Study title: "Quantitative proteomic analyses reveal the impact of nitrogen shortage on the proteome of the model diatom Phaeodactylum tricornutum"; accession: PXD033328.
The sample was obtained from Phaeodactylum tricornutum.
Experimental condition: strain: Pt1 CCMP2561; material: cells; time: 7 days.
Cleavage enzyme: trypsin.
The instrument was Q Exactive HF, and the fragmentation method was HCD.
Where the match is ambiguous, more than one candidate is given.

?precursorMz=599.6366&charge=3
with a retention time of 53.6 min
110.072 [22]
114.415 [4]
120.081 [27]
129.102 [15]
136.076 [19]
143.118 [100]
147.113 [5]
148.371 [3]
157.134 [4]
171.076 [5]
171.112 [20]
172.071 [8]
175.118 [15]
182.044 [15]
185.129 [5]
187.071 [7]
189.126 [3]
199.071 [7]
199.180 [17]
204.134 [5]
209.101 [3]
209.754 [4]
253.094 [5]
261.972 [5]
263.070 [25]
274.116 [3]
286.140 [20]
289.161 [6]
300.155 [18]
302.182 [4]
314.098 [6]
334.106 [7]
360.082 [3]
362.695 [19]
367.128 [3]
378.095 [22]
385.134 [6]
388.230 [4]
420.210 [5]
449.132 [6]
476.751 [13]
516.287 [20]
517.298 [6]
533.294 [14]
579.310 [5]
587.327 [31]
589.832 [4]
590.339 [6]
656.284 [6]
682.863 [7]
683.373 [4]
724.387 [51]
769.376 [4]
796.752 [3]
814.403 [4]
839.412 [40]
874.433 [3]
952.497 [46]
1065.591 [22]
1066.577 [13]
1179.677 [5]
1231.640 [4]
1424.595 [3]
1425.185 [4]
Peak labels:
immonium H 110.072
a2 143.118
internal AL-CO 157.134
b2 171.112
y1 175.118
internal AL 185.129
internal DA 187.071
internal DH 253.094
internal DM[+15.9949] 263.070
b3 286.140
y2 289.161
internal DAL 300.155
internal M[+15.9949]DA 334.106
y6++ 362.695
internal DM[+15.9949]D 378.095
y3 388.230
y7++ 420.210
internal DM[+15.9949]DA 449.132
y8++ 476.751
y4 516.287
y9++ 533.294
y5 587.327
y10++ 589.832
y10++ 13C 590.339
y12++ 682.863
y6 724.387
y7 839.412
y8 952.497
y9 1065.591
First choice: GLDM[+15.9949]DALIIDHAQVNR
Confidence: 99%
Formula: C75H125N23O26S
Theoretical neutral mass: 1795.8887 Da
Mass error: -0.4 ppm
Bond coverage: 13 of 15
Precursor neutral mass: 1795.888 Da